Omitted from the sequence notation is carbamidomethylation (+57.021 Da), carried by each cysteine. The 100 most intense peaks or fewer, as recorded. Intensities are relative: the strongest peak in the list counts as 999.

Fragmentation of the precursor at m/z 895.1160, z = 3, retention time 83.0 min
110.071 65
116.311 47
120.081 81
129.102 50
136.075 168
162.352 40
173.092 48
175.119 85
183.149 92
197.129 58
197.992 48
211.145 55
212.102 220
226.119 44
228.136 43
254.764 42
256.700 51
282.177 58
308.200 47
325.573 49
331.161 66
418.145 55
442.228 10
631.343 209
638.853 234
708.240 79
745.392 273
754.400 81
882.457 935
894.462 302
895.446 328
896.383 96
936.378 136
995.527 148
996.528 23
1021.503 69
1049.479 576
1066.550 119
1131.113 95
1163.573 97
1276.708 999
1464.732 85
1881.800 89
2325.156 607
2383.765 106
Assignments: 175.119: y1 +R, 631.343: y6, 745.392: y7 +N, 882.457: y8 +H, 995.527: y9 +I, 1066.550: y10 +A, 1276.708: y12 +PI, 638.853: y12 2+, 2325.156: y21, 173.092: b2 +AT, 212.102: b3-H2O, 183.149: int. PL-CO, 211.145: int. PL, 110.071: imm. H, 136.075: imm. Y, 996.528: y9 M+1
Best match: ATGEPPLCM[+15.9949]SYAIPIAIHNALNSAR [fairly high]
Precursor error: +0.1 ppm | Matched intensity: 59% | Backbone bonds with an ion: 9 of 24 | Species: Apis mellifera | Observed mass: 2682.326 Da | Order not shown by the fragments: A1-T2, G3-E4, P5-I13, P14-I15, A20-A24

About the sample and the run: Species sampled: Apis mellifera. Protease used: trypsin. Data acquired on Q Exactive.